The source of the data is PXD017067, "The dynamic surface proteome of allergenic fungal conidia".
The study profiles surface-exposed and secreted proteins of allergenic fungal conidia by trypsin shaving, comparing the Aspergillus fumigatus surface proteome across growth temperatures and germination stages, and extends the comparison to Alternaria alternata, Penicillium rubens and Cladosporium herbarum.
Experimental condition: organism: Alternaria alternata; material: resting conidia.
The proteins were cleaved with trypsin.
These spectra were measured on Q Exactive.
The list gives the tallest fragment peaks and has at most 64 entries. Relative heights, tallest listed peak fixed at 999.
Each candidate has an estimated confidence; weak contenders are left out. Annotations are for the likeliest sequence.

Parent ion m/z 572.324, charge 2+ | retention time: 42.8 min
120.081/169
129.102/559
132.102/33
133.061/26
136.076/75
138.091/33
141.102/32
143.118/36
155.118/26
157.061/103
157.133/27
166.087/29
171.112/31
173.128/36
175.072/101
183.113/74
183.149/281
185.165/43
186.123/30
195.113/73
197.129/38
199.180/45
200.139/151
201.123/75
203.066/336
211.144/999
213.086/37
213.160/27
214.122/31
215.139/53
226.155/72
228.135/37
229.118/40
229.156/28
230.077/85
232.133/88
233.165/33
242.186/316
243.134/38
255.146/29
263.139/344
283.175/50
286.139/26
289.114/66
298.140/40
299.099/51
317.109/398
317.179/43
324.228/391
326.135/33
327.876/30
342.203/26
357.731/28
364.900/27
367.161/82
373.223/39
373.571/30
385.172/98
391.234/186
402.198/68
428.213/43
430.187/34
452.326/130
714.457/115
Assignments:
  166.087 y1 +F
  263.139 y2 +P
  391.234 y3 +K
  714.457 y6 +PLI
  357.731 y6^2
  203.066 b2 +SD
  317.109 b3 +N
  373.223 y3-H2O
  299.099 b3-H2O
  175.072 a2
  289.114 a3
  324.228 internal-IPL
  452.326 internal-PLIK
  120.081 immonium F
Assignment: SDNIPLIKPF
Assignment confidence: near certain
PTMs: none
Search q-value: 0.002
Precursor neutral mass: 1142.633 Da